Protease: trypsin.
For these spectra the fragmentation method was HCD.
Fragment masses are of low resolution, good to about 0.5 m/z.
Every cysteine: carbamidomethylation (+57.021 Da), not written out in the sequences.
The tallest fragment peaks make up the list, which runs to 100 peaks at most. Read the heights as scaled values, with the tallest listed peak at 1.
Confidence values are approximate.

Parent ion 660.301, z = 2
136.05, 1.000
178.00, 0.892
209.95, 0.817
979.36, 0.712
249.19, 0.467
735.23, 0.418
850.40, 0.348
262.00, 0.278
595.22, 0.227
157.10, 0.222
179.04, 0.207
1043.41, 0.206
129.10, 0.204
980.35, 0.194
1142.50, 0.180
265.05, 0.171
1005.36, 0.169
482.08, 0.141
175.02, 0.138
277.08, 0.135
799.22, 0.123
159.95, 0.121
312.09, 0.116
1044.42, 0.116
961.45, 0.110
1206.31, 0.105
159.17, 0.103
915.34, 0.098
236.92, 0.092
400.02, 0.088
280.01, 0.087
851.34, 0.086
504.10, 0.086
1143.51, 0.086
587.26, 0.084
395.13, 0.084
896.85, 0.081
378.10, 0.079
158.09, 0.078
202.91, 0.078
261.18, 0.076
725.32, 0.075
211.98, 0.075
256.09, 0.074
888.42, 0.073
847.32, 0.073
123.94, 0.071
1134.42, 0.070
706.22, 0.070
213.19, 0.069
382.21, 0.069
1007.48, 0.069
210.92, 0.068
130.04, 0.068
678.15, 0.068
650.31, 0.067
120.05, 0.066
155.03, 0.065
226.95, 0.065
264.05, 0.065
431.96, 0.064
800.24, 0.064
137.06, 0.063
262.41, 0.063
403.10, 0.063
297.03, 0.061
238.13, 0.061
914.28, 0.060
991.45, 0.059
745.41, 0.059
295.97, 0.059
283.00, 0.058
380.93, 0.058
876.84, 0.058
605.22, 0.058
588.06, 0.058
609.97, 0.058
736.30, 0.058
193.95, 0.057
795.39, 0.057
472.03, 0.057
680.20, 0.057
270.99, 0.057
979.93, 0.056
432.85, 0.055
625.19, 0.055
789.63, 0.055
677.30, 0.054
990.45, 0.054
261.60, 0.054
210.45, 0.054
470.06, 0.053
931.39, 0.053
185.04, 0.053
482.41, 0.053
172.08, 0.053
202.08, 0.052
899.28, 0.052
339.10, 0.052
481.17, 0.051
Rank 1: IYEDGM[Oxidation]LSYGR
Estimated probability: 99%
Alternatives: none
Explained intensity: 26%
Backbone bonds with an ion: 8 of 10
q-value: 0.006
Peak annotations:
immonium Y	136.05
y1-H2O	157.10
y1	175.02
a2	249.19
b2	277.08
y3	395.13
y7++	400.02
y4	482.08
b4-NH3	504.10
y5	595.22
y7	799.22
y7 iso1	800.24
y8	914.28
y9	1043.41
y9 iso1	1044.42
y10	1206.31